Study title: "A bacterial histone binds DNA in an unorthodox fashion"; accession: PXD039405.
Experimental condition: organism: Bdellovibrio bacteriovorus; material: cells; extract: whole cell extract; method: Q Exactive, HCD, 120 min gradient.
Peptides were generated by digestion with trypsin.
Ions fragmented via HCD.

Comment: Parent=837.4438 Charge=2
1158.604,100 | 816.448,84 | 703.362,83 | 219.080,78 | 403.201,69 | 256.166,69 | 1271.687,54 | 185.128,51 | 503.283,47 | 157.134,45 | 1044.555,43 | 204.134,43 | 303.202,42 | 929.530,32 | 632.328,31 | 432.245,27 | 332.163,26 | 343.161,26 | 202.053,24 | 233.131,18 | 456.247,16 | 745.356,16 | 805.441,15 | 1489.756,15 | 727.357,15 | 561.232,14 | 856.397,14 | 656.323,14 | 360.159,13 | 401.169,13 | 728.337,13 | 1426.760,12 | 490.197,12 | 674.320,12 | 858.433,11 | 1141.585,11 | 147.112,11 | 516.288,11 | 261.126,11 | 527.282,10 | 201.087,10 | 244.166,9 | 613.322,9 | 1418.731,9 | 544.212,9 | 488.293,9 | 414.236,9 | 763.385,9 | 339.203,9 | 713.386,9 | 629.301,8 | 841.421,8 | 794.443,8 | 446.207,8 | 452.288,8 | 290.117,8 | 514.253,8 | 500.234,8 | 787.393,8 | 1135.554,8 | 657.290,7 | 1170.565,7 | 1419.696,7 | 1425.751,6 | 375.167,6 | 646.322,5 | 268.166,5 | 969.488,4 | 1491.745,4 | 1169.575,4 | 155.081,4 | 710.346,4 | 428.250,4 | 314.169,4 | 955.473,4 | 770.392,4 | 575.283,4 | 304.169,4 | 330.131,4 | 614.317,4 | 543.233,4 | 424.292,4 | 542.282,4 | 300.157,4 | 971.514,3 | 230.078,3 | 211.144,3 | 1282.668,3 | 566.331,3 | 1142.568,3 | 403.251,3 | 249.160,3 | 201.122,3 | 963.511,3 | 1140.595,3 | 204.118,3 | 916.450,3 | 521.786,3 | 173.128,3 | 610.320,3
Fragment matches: y1 +K at 147.112; y2 +G at 204.134; y3 +V at 303.202; y4 +E at 432.245; y5 +A at 503.283; y6 +E at 632.328; y7 +A at 703.362; y8 +I at 816.448; y9 +I at 929.530; y10 +D at 1044.555; y11 +N at 1158.604; y12 +I at 1271.687; y13 +M(ox) at 1418.731; y14 +A at 1489.756; b2 +AI at 185.128; b3 +A at 256.166; b4 +M(ox) at 403.201; b5 +I at 516.288; b7 +ND at 745.356; b8 +I at 858.433; b9 +I at 971.514; y4-18 at 414.236; y6-18 at 614.317; y11-18 at 1140.595; y11-17 at 1141.585; y14-64 at 1425.751; b4-64 at 339.203; b5-64 at 452.288; b6-64 at 566.331; b7-17 at 728.337; b8-64 at 794.443; b8-17 at 841.421; a2 at 157.134; a5 at 488.293; p-64^2 at 805.441; internal-AE at 201.087; internal-AM(ox) at 219.080; internal-ND at 230.078; internal-M(ox)I-28 at 233.131; internal-M(ox)I at 261.126; internal-AEV at 300.157; internal-IAE at 314.169; internal-EAE at 330.131; internal-IAM(ox) at 332.163; internal-IND at 343.161; internal-M(ox)IN at 375.167; internal-AEAE at 401.169; internal-AM(ox)IN at 446.207; internal-INDI at 456.247; internal-M(ox)IND at 490.197
Ranked matches:
- AIAM(ox)INDIIAEAEVGK, 0.99
Molecular formula: C72H124N18O25S; Precursor error: +1.5 ppm; Cleavages seen: 14 of 15; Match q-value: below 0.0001; Protein: Polyribonucleotide nucleotidyltransferase (pnp, Q6MMS2); Residues: 611-626; Stretches of unproven order: A1-I2